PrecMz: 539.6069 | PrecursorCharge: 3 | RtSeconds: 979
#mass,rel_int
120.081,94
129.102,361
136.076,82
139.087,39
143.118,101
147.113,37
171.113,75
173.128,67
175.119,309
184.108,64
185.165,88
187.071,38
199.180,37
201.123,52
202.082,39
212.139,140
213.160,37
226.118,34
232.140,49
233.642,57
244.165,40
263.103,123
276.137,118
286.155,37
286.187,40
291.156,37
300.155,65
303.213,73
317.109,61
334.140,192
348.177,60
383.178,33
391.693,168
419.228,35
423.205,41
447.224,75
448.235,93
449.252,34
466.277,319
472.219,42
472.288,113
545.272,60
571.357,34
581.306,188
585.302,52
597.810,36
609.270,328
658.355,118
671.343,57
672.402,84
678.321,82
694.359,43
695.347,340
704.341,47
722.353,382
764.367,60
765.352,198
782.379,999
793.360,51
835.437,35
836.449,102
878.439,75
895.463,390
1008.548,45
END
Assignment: M(+15.99)KFDALLSNDYKR
Estimated probability: 98%
PTMs: oxidation on M1; Molecular formula: C71H113N19O22S; Explained intensity: 80%; Bond coverage: 10 of 12; Observed mass: 1615.799 Da
Peak identities:
ion	m/z
imm. F	120.081
imm. Y	136.076
LS-CO internal	173.128
y1	175.119
DA internal	187.071
LS internal	201.123
SN internal	202.082
b2-CH4SO	212.139
y3²⁺	233.642
FD internal	263.103
b2	276.137
y2-NH3	286.187
y4²⁺	291.156
DAL internal	300.155
y2	303.213
SND internal	317.109
FDA internal	334.140
y5²⁺	348.177
y6-NH3²⁺	383.178
y6²⁺	391.693
b3	423.205
FDAL internal	447.224
y7²⁺	448.235
y3-NH3	449.252
y3	466.277
b5-CH4SO	545.272
y4	581.306
y10²⁺	597.810
b5	609.270
b6-CH4SO	658.355
y11²⁺	671.343
y5-NH3	678.321
a6	694.359
y5	695.347
b6-H2O	704.341
b6	722.353
y6-H2O	764.367
y6-NH3	765.352
y6	782.379
b7	835.437
y7-NH3	878.439
y7	895.463
y8	1008.548

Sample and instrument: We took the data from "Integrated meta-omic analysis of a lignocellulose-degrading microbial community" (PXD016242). Recorded for this sample: organism: SEM1b microbial consortium (Ruminiclostridium thermocellum, Coprothermobacter proteolyticus, Methanothermobacter thermautotrophicus and others); material: cells from culture; medium: spruce cellulose medium; time: 13 h. For digestion, trypsin was used. Precursors were fragmented using HCD; instrument: Q Exactive.